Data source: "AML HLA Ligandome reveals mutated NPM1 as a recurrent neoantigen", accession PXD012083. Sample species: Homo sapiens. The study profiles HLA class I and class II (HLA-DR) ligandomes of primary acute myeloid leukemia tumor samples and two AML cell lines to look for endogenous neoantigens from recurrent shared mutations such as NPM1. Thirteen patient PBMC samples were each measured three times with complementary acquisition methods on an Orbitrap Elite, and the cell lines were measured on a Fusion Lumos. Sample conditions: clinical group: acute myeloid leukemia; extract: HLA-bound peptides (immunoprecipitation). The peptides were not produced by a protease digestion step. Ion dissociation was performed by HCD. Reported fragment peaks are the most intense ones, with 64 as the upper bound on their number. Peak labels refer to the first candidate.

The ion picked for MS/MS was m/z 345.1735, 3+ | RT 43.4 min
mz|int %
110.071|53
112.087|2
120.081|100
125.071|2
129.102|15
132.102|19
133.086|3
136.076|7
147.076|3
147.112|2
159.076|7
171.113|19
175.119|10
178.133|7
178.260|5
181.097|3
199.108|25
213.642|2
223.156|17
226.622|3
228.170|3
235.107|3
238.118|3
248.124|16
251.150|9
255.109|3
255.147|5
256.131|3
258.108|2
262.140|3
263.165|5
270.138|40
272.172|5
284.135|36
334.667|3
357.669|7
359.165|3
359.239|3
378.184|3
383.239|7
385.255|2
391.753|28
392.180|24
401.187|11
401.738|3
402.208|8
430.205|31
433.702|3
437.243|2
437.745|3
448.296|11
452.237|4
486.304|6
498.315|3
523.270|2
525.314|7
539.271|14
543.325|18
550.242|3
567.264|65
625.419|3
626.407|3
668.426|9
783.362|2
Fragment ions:
y1 132.102
b3 359.165
b4 430.205
b5 567.264
b5 2+ 284.135
b6 2+ 357.669
b7 2+ 401.187
b2-NH3 255.109
b5-NH3 550.242
b7-H2O 2+ 392.180
a4 402.208
a5 539.271
internal SA 159.076
internal FS 235.107
internal RSAH 452.237
Imm-H 110.071
Imm-R-NH3 112.087
Imm-F 120.081
Likeliest peptide: DRSAHFSTL
Est. probability: 99%
Other possibilities: none
Modified residues: none
Error: -0.2 ppm
Matched intensity: 54%
Cleavages seen: 6 of 8
Protein: UDP-N-acetylglucosamine--peptide N-acetylglucosaminyltransferase 110 kDa subunit (OGT, O15294)
Location: 72-80